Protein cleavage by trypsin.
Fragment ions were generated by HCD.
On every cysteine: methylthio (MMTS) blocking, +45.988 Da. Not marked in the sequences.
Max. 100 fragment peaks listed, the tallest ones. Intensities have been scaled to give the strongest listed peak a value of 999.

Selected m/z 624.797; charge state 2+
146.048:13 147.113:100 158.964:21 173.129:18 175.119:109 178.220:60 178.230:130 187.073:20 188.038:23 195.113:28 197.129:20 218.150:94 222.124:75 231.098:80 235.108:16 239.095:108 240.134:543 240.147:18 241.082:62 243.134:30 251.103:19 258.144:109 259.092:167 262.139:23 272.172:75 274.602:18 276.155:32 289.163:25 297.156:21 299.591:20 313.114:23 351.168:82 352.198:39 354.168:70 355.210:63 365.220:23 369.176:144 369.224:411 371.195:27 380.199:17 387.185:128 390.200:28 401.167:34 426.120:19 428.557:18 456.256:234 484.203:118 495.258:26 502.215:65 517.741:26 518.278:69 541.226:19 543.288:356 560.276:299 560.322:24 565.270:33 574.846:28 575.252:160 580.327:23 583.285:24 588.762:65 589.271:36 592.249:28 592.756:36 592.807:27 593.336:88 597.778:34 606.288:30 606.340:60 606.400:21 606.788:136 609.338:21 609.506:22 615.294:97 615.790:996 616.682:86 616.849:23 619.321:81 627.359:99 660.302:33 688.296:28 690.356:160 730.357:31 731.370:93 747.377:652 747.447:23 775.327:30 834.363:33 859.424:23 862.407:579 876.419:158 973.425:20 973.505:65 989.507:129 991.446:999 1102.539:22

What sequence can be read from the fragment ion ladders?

The precursor sits at m/z 624.797 with charge 2+, so the neutral mass is 1247.579 Da.

Starting from water plus a proton (19.018), the y series reads from the C-terminus:
y1 175.119: +156.101 = R
y2 272.172: +97.053 = P
y3 369.224: +97.052 = P
y4 456.256: +87.032 = S
y5 543.288: +87.032 = S
y6 690.356: +147.068 = F
y7 747.377: +57.021 = G
y8 862.407: +115.030 = maybe D
y9 991.446: +129.039 = E
Difference between MH+ and the last y ion: 257.14 = a gap, perhaps E + K, or R + T

The b ladder begins at 1.007 (a proton) and is read from the N-terminus:
b2 258.144: +257.137 = a gap, perhaps E + K, or R + T
b3 387.185: +129.041 = E
b4 502.215: +115.030 = maybe D

These singly charged ions give only part of the sequence: <257.137>E<115.030>GFSSPPR.

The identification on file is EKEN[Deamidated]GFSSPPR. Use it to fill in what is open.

257.137 Da is EK, whose residues add up to 257.138.
115.030 Da is N[Deamidated], whose residues add up to 115.027.
The peptide's calculated mass is 1247.578 Da.

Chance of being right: 99%
Ion assignments: {"y1": 175.12, "internal PP": 195.11, "internal FS": 235.11, "b2-H2O": 240.13, "b2": 258.14, "y2": 272.17, "y3-NH3": 352.20, "b3-H2O": 369.18, "y3": 369.22, "b3": 387.19, "y4": 456.26, "b4-H2O": 484.20, "b4": 502.22, "b5-H2O": 541.23, "y5": 543.29, "y10^2": 560.28, "prec-H2O^2": 615.79, "b6-H2O": 688.30, "y6": 690.36, "y7-NH3": 730.36, "y7": 747.38, "b7-H2O": 775.33, "y8": 862.41, "y9": 991.45}